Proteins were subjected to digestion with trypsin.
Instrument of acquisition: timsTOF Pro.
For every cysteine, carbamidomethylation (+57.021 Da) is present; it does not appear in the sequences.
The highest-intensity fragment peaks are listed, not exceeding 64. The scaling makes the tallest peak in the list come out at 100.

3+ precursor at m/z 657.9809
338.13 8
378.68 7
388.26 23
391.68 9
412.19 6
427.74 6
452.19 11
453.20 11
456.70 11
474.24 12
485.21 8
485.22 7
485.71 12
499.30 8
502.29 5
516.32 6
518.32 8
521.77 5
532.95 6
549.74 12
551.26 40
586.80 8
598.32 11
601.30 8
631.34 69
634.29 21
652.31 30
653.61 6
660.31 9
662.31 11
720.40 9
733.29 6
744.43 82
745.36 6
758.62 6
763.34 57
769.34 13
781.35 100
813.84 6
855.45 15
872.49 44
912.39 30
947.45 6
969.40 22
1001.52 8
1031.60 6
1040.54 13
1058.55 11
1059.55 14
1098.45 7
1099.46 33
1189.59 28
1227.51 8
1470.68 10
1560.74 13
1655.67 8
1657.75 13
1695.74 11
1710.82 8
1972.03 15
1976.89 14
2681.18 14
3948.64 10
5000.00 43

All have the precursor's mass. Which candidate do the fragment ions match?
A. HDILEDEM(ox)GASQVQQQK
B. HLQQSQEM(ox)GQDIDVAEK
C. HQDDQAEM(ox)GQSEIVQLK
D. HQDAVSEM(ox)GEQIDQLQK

HQDAVSEM(ox)GEQIDQLQK, option D. Matched ions (b and y): 0 for A, 0 for B, 1 for C and 9 for D.

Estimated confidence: fairly high
What each peak is: y3 388.26, y7-H2O²⁺ 427.74, b4 452.19, y4-NH3 499.30, y4 516.32, b5 551.26, y5 631.34, precursor-NH3³⁺ 652.31, y6 744.43, y7-NH3 855.45, y7 872.49, y8 1001.52, y9-H2O 1040.54, y9 1058.55, y9 13C 1059.55